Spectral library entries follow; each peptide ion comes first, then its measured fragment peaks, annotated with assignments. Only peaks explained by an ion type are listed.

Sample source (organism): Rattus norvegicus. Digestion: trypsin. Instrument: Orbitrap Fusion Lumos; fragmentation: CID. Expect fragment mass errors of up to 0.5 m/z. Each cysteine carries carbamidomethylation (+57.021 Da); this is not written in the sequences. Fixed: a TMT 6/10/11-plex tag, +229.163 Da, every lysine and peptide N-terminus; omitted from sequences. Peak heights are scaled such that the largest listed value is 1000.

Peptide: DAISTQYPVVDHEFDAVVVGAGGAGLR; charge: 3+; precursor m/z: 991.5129
529.3|196 b3, 658.4|416 y8, 757.5|385 y9, 778.2|302 y16++, 843.2|700 b13++, 845.5|339 b6
856.5|607 y10, 857.5|167 y10 13C, 916.6|245 b14++, 955.6|458 y11, 965.1|354 b15-H2O++, 974.1|1000 b15++
1008.6|395 b7, 1009.7|600 b16++, 1026.6|618 y12, 1027.7|213 y12 13C, 1059.1|893 b17++, 1108.7|647 b18++
1141.8|238 y13, 1158.4|347 b19++, 1186.8|199 b20++, 1288.7|282 y14, 1289.8|221 y14 13C, 1417.8|215 y15
1418.8|379 b11
Estimated probability: 0.99

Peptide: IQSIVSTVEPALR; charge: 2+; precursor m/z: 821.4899
343.3|167 b1, 456.3|835 y4, 457.4|164 y4 13C, 558.4|212 b3, 671.5|249 b4, 770.4|320 b5
812.9|1000 precursor-H2O++, 940.5|186 b7-H2O, 958.6|165 b7, 971.5|391 y9, 1154.6|197 y11-NH3, 1186.7|392 b9
1299.9|172 y12
Estimated probability: 0.99

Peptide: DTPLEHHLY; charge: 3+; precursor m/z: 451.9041
136.1|68 imm Y, 182.1|152 y1, 272.2|120 b3++, 285.2|67 y4++, 295.2|112 y2, 340.6|64 y5-H2O++
345.1|264 b1, 461.8|65 b6++, 530.4|1000 b7++, 543.4|126 b3, 569.3|175 y4, 586.9|927 b8++
656.3|165 b4, 698.3|197 y5, 699.3|64 y5 13C, 785.4|76 b5, 922.5|72 b6
Estimated probability: 0.99

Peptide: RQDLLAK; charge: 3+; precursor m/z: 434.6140
257.8|21 b2++, 315.3|1000 b3++, 371.8|106 b4++, 376.3|86 y1, 377.1|20 y1 13C, 386.2|18 b1
428.3|76 b5++, 447.3|170 y2, 448.2|31 y2 13C, 463.9|49 b6++, 560.4|99 y3, 561.3|30 y3 13C
612.3|45 b3-NH3, 673.5|315 y4, 674.4|99 y4 13C
Estimated probability: 0.99

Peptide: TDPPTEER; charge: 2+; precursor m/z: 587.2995
304.1|64 y2, 433.2|13 y3, 446.2|875 b2, 578.4|159 precursor-H2O++, 728.3|1000 y6, 729.3|44 y6 13C
870.4|83 b6, 999.5|48 b7
Estimated probability: 0.99